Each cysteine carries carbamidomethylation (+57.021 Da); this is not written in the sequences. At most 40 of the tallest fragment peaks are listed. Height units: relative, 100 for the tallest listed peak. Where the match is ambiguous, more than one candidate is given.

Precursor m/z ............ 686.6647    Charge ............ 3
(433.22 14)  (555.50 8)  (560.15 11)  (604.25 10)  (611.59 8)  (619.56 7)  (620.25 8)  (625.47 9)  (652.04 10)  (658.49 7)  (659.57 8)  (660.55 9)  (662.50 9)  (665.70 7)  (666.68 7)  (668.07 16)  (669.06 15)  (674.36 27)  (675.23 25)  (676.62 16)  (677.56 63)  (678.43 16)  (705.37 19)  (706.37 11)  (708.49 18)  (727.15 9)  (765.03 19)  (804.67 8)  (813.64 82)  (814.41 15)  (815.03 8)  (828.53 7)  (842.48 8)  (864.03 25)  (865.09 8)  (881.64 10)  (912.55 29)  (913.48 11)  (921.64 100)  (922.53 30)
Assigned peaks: [(921.64, "y17++"), (813.64, "y15++ or b15++"), (864.03, "y16++"), (765.03, "y14++"), (708.49, "y13++"), (433.22, "y4 or b4"), (842.48, "y8-H2O")]
Sequence: SEDTPLGEHTMSQVLQSAK
Match confidence: probable, 90%
Mods: none
Formula: C85H140N24O33S
Precursor error: -0.6 ppm
Cleavages seen: 4 of 18
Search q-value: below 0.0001
From protein: Coatomer subunit zeta (A0A8W8MYV3)
Location: 150-168
Organism: Magallana gigas

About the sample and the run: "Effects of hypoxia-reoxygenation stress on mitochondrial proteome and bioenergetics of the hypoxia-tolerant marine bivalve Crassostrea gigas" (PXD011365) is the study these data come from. The biological source of the sample is Magallana gigas. Conditions of this sample: material: gill mitochondria; extract: phosphoprotein-enriched mitochondrial proteins. The protease here was trypsin. Fragments were measured at unit resolution, so match them within 0.5 m/z.